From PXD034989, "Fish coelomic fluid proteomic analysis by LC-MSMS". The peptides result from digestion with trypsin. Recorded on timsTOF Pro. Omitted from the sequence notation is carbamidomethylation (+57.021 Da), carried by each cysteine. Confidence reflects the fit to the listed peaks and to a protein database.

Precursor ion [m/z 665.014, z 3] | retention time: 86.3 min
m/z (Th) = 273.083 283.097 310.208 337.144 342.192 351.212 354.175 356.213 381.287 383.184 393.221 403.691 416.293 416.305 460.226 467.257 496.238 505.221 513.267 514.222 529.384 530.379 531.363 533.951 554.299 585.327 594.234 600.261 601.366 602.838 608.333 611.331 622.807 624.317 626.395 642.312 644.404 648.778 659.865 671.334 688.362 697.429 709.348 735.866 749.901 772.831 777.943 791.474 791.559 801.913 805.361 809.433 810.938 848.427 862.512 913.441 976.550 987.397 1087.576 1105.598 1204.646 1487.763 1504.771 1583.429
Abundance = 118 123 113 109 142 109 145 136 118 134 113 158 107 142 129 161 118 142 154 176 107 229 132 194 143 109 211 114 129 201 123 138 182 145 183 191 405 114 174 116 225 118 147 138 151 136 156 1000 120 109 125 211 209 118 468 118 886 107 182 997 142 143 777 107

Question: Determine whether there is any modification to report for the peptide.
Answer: None to report.

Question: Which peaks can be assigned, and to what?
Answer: [(416.293, "y3 +IKR"), (529.384, "y4 +I"), (644.404, "y5 +D"), (791.474, "y6 +F"), (862.512, "y7 +A"), (976.550, "y8 +N"), (1105.598, "y9 +E"), (1204.646, "y10 +V"), (602.838, "y10++"), (659.865, "y11++ +N"), (688.362, "y12++ +G"), (1504.771, "y13 +E"), (809.433, "y14++ +L"), (626.395, "y5-H2O"), (1087.576, "y9-H2O"), (1487.763, "y13-NH3")]

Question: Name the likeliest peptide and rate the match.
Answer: FDILEGNVENAFDIIKR [0.99]

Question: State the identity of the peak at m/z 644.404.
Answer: The peak at m/z 644.404 is the ion y5, which here means the last 5 residues (DIIKR), charge 1+.

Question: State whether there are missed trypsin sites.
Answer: Missed after K16; count 1.